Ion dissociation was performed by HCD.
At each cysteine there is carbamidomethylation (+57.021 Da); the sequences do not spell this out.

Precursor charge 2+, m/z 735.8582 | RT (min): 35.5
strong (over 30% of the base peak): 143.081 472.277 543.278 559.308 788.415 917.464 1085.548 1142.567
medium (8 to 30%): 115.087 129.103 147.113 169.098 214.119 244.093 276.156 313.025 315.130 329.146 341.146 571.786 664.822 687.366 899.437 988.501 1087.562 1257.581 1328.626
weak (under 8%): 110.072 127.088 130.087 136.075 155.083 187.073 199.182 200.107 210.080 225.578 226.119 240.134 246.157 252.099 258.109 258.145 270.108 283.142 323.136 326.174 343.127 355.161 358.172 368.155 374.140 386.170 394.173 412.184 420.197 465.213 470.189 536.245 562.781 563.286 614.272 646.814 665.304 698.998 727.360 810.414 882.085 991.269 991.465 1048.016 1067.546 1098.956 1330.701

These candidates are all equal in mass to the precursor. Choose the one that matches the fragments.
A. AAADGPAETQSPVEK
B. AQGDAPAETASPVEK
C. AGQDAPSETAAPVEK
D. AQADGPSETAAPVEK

Answer: A
Matches (b and y ions) = 19 for A, 4 for B, 3 for C and 6 for D.

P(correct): 0.99
Assigned peaks:
y1 147.113
y2 276.156
y4 472.277
y5 559.308
y6 687.366
y7 788.415
y8 917.464
y9 988.501
y10 1085.548
y10++ 543.278
y11 1142.567
y11++ 571.786
y12 1257.581
y13 1328.626
y13++ 664.822
b2 143.081
b3 214.119
b4 329.146
b5 386.170
y1-H2O 129.103
y1-NH3 130.087
y2-H2O 258.145
y8-H2O 899.437
y10-H2O 1067.546
y11-H2O++ 562.781
b5-H2O 368.155
b6-H2O 465.213
b7-H2O 536.245
a2 115.087
a5 358.172
GP-CO internal 127.088
GP internal 155.083
PA internal 169.098
AD internal 187.073
GPA internal 226.119
ADG internal 244.093
AAD internal 258.109
DGP internal 270.108
AADG internal 315.130
PVE internal 326.174
ADGP internal 341.146
GPAE internal 355.161
y11-H2O++ 13C 563.286